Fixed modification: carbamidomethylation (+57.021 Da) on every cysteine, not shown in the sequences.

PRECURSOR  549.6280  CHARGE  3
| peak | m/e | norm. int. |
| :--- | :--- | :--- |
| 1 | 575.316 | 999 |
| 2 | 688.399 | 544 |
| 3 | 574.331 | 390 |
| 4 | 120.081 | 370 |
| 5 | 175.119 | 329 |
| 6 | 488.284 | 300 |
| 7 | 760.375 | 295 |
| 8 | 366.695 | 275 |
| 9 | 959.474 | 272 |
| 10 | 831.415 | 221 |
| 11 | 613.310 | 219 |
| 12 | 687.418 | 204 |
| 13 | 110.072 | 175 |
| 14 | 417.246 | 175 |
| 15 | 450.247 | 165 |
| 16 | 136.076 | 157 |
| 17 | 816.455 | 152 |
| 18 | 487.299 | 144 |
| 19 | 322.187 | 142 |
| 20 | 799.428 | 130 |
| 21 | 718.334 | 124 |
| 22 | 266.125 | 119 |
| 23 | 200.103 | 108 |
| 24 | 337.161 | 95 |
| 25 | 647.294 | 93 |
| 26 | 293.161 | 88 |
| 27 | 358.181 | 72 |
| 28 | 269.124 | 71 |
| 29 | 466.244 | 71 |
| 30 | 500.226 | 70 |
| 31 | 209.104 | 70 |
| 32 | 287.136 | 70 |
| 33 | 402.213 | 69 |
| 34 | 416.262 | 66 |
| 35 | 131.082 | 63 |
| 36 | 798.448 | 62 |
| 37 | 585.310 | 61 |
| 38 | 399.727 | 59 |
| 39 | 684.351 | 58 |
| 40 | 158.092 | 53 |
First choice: IAHQYFAQLSALQ(deam)R
How sure: 99%
Calculated monoisotopic mass: 1645.8576 Da; Intensity explained: 75%; Backbone bonds with an ion: 10 of 13; Organism: Homo sapiens; Residues whose order the peaks leave open: I1-H3, L12-Q13
What each peak is: imm. H at 110.072; imm. F at 120.081; imm. Y at 136.076; y1-NH3 at 158.092; y1 at 175.119; int. AQ at 200.103; int. AH at 209.104; int. HQ at 266.125; y2-NH3 at 287.136; b3 at 322.187; int. AHQ at 337.161; y7-H2O++ at 399.727; y3 at 417.246; b4 at 450.247; y4 at 488.284; int. AHQY at 500.226; y5 at 575.316; a5 at 585.310; b5 at 613.310; y6 at 688.399; b6 at 760.375; y7-H2O at 798.448; y7-NH3 at 799.428; y7 at 816.455; b7 at 831.415; b8 at 959.474

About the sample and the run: Derived from Homo sapiens. Cleaved with trypsin. The data were collected using HCD fragmentation.